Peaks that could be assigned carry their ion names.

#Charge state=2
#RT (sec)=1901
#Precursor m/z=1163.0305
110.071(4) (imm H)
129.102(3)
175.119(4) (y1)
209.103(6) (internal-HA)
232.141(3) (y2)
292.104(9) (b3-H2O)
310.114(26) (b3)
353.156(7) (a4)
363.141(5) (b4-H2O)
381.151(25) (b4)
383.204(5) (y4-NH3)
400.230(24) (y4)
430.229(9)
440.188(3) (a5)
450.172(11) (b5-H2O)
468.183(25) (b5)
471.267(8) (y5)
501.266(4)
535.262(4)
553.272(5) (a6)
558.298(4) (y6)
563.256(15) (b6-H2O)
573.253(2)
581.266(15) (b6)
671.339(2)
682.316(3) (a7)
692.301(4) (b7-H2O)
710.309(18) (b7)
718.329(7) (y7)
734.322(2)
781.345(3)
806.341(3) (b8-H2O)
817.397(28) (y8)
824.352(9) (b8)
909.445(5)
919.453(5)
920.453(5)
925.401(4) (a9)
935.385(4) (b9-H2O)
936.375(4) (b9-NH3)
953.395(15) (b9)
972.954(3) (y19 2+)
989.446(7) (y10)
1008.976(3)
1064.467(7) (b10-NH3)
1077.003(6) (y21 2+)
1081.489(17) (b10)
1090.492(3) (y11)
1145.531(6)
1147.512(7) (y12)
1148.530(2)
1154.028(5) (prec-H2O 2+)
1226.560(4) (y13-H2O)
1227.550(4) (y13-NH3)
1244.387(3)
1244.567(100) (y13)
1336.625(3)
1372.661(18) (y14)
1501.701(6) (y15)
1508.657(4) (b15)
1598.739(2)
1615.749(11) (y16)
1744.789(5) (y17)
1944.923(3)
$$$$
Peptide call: GDHASLENEKPGTGDVC[Carbamidomethyl]SAPAGR
Est. probability: 0.99
Modified residues: carbamidomethylation on C17
Precursor error: +0.6 ppm
Explained intensity: 89%
Cleavages seen: 19 of 22
Precursor neutral mass: 2324.046 Da

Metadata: The biological material was derived from Homo sapiens. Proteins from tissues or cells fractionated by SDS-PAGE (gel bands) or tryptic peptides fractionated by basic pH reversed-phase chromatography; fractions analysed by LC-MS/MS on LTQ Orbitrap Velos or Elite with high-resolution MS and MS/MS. Peptides were produced with trypsin as the protease. Fragmentation was carried out by HCD.